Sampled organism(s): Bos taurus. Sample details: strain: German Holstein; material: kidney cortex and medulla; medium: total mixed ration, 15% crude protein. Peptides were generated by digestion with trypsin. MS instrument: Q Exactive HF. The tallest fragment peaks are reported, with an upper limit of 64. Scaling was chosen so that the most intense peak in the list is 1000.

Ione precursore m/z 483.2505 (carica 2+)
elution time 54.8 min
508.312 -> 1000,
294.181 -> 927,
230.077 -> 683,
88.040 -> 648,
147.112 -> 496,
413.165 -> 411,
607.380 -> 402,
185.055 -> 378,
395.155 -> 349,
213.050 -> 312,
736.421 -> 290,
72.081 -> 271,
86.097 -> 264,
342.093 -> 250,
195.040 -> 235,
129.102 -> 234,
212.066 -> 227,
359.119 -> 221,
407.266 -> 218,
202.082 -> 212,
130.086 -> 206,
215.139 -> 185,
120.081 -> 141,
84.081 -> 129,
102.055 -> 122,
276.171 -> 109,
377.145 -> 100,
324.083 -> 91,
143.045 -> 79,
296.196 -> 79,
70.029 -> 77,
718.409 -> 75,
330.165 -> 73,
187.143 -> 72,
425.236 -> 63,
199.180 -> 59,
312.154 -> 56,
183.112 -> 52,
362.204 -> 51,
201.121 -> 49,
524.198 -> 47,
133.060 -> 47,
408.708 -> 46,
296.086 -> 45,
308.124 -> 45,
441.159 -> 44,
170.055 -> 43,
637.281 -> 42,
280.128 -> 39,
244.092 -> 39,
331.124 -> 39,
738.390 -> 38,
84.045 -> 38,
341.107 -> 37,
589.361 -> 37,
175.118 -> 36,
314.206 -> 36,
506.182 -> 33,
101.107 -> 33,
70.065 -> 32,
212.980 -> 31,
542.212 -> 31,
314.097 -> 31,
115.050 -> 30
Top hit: DNEVTLFK
Certainty: high, 99%
Modified residues: none
Precursor error: -0.1 ppm
Bonds covered: 6 of 7
Protein: Flavin-containing monooxygenase 3 (FMO3, Q8HYJ9)
Position in protein: 347-354
Observed mass: 964.486 Da
Fragment assignments:
508.312 -> 1000 = y4,
294.181 -> 927 = y2,
230.077 -> 683 = b2,
88.040 -> 648 = a1,
147.112 -> 496 = y1,
413.165 -> 411 = ?,
607.380 -> 402 = y5,
185.055 -> 378 = ?,
395.155 -> 349 = ?,
213.050 -> 312 = b2-NH3,
736.421 -> 290 = y6,
72.081 -> 271 = immonium V,
86.097 -> 264 = immonium L/I,
342.093 -> 250 = b3-NH3,
195.040 -> 235 = ?,
129.102 -> 234 = y1-H2O,
212.066 -> 227 = b2-H2O,
359.119 -> 221 = b3,
407.266 -> 218 = y3,
202.082 -> 212 = a2,
130.086 -> 206 = y1-NH3,
215.139 -> 185 = TL internal,
120.081 -> 141 = immonium F,
84.081 -> 129 = immonium K-NH3,
102.055 -> 122 = immonium E,
276.171 -> 109 = y2-H2O,
377.145 -> 100 = ?,
324.083 -> 91 = ?,
143.045 -> 79 = ?,
296.196 -> 79 = VTL-H2O internal,
70.029 -> 77 = ?,
718.409 -> 75 = y6-H2O,
330.165 -> 73 = EVT internal,
187.143 -> 72 = TL-CO internal,
425.236 -> 63 = ?,
199.180 -> 59 = ?,
312.154 -> 56 = EVT-H2O internal,
183.112 -> 52 = VT-H2O internal,
362.204 -> 51 = TLF internal,
201.121 -> 49 = VT internal,
524.198 -> 47 = ?,
133.060 -> 47 = ?,
408.708 -> 46 = ?,
296.086 -> 45 = ?,
308.124 -> 45 = ?,
441.159 -> 44 = b4-NH3,
170.055 -> 43 = ?,
637.281 -> 42 = ?,
280.128 -> 39 = ?,
244.092 -> 39 = NE internal,
331.124 -> 39 = a3,
738.390 -> 38 = ?,
84.045 -> 38 = immonium E-H2O,
341.107 -> 37 = b3-H2O,
589.361 -> 37 = ?,
175.118 -> 36 = ?,
314.206 -> 36 = VTL internal,
506.182 -> 33 = ?,
101.107 -> 33 = immonium K,
70.065 -> 32 = ?,
212.980 -> 31 = ?,
542.212 -> 31 = b5-NH3,
314.097 -> 31 = ?,
115.050 -> 30 = ?